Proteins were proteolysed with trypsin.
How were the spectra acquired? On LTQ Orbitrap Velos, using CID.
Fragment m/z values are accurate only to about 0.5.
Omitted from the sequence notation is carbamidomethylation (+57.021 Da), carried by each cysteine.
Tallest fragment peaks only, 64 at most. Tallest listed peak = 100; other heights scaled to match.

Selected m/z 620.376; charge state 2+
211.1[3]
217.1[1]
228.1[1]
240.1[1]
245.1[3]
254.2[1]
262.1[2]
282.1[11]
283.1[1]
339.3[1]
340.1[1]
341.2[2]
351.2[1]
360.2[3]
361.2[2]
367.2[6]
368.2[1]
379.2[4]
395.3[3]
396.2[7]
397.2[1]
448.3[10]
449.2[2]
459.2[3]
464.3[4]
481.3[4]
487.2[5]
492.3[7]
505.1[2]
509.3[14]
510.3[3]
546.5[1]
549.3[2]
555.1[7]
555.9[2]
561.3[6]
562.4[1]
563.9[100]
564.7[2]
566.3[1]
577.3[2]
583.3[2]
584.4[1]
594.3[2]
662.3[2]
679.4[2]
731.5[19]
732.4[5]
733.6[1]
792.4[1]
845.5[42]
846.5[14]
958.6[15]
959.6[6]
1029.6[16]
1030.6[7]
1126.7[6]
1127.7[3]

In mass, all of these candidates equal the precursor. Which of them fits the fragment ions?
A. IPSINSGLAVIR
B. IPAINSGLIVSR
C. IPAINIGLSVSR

C; IPAINIGLSVSR. Matching the b and y ions to the spectrum gives 4 for A, 12 for B and 16 for C.

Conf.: probable, 95%
Assignments: b2 = 211.1, y2-NH3 = 245.1, y2 = 262.1, b3 = 282.1, a4 = 367.2, b4 = 395.3, y4 = 448.3, y4 isotope = 449.2, a5 = 481.3, b5-NH3 = 492.3, b5 = 509.3, b5 isotope = 510.3, y5 = 561.3, y5 isotope = 562.4, y11++ = 563.9, a6 = 594.3, b7 = 679.4, y7 = 731.5, y7 isotope = 732.4, y8 = 845.5, y8 isotope = 846.5, y9 = 958.6, y9 isotope = 959.6, y10 = 1029.6, y10 isotope = 1030.6, y11 = 1126.7, y11 isotope = 1127.7